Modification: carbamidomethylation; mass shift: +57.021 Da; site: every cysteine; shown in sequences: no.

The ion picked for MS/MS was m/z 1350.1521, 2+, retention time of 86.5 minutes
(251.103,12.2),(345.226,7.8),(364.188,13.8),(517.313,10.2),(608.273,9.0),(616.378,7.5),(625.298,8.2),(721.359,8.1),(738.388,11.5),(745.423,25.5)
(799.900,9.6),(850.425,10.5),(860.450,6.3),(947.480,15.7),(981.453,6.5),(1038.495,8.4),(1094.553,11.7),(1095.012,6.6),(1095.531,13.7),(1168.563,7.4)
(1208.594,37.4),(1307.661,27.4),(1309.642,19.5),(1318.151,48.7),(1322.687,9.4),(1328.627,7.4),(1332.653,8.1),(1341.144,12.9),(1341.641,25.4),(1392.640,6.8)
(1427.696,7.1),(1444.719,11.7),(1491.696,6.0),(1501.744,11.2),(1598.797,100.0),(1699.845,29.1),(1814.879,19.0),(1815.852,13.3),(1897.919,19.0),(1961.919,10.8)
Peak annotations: 345.226 [y3+], 517.313 [y5+], 616.378 [y6+], 745.423 [y7+], 860.450 [y8+], 947.480 [y9+], 1094.553 [y10+], 1208.594 [y11+], 1307.661 [y12+], 1444.719 [y13+], 1501.744 [y14+], 1598.797 [y15+], 799.900 [y15++], 1699.845 [y16+], 850.425 [y16++], 1814.879 [y17+], 1961.919 [y18+], 981.453 [y18++], 1095.012 [y20++], 1168.563 [y21++], 251.103 [b2+], 364.188 [b3+], 625.298 [b5+], 738.388 [b6+], 1392.640 [b12+], 1491.696 [b13+], 1427.696 [y13-NH3+], 1897.919 [y18-CH4SO+], 608.273 [b5-NH3+], 721.359 [b6-NH3+], 1328.627 [b12-CH4SO+], 1318.151 [precursor-CH4SO++], 1341.144 [precursor-H2O++], 1341.641 [precursor-NH3++]
Likeliest peptide: SYLFNIM[Oxidation]DTPGHVNFSDEVTAGLR
How sure: near certain
Mods: oxidation on M7
Chemical formula: C119H179N31O39S
Calculated monoisotopic mass: 2698.2697 Da
Bond coverage: 19 of 23
Protein: 116 kDa U5 small nuclear ribonucleoprotein component (EFTUD2, Q15029)
Species: Homo sapiens

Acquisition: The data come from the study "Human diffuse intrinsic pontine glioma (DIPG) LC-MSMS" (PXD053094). Origin (species): Homo sapiens. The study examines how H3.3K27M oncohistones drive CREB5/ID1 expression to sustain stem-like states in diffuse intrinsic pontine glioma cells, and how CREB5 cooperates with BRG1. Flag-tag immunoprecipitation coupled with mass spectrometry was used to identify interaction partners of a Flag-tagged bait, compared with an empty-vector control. Sample details: material: anti-Flag immunoprecipitate from whole-cell lysate; extract: Flag affinity pull-down, SDS-PAGE gel bands. The protease used was trypsin. Setup: Q Exactive HF, HCD.